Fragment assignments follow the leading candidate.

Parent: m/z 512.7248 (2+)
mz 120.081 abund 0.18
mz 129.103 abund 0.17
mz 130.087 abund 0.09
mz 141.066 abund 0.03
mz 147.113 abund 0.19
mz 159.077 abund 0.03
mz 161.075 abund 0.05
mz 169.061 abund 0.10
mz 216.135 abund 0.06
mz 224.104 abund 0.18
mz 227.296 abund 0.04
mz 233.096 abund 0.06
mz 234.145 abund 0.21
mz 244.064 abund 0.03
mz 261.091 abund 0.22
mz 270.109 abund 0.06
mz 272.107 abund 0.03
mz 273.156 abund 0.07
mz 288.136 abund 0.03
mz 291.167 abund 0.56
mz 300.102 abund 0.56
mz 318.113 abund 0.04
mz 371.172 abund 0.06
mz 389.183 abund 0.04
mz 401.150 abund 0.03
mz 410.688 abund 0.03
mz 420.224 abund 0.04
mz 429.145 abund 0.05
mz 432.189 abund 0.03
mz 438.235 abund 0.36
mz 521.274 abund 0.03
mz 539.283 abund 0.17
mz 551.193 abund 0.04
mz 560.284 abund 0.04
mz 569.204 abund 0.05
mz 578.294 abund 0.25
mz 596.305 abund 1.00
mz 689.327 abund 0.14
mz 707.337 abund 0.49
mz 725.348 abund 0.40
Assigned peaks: 147.11 is y1, 234.15 is y2, 291.17 is y3, 438.24 is y4, 539.28 is y5, 596.31 is y6, 725.35 is y7, 169.06 is b2, 300.10 is b3, 429.15 is b4, 129.10 is y1-H2O, 130.09 is y1-NH3, 216.14 is y2-H2O, 273.16 is y3-H2O, 420.22 is y4-H2O, 521.27 is y5-H2O, 578.29 is y6-H2O, 707.34 is y7-H2O, 569.20 is b6-H2O, 141.07 is a2, 272.11 is a3, 401.15 is a4, 159.08 is GT internal, 233.10 is ME-CO internal, 261.09 is ME internal, 318.11 is GME internal, 120.08 is immonium F
Putative peptide: (-17.03)-QGMEGTFGSK
Match probability: 99%
PTMs: cyclisation to pyroglutamate on the N-terminus
Chemical formula: C43H65N11O16S
Monoisotopic mass: 1023.4331 Da
Precursor mass error: +1.9 ppm
Share of listed intensity explained: 87%
Cleavages seen: 8 of 9
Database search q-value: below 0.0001
Order not fixed by the main ion series: Q1-G2

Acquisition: This sample is of Arabidopsis thaliana origin. The sample: strain: Col-0; material: seedlings, 7-day-old; extract: streptavidin pull-down of biotinylated proteins, on-bead trypsin digest. For digestion, trypsin was used. The instrument was Orbitrap Exploris 480, and the fragmentation method was HCD.